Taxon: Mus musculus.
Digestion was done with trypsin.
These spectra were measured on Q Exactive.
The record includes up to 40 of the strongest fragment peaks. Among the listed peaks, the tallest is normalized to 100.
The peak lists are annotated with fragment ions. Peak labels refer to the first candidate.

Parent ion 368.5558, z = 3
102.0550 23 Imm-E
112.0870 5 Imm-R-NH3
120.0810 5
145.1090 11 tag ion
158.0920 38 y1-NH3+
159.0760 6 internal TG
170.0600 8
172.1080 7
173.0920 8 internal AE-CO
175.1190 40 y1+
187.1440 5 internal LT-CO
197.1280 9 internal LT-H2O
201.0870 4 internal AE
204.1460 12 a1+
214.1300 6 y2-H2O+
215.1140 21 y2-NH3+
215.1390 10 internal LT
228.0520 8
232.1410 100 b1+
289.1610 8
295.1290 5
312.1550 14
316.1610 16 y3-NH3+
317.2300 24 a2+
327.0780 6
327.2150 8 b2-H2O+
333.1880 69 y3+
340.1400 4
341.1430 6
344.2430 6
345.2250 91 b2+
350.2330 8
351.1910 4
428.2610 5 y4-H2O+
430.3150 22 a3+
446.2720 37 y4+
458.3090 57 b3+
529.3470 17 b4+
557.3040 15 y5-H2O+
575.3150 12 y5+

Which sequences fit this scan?
(itraq4)-SILAELTGR
Posterior probability: 99%

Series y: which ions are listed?
y1, y3, y4 and y5.

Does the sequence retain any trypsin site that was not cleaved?
Zero.

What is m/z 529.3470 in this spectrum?
Peak m/z 529.3470 -> b4+: the first 4 residues (SILA), charge 1+.

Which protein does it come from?
Pyruvate dehydrogenase E1 component subunit alpha, testis-specific form, mitochondrial (Pdha2, P35487), residues 134 to 142.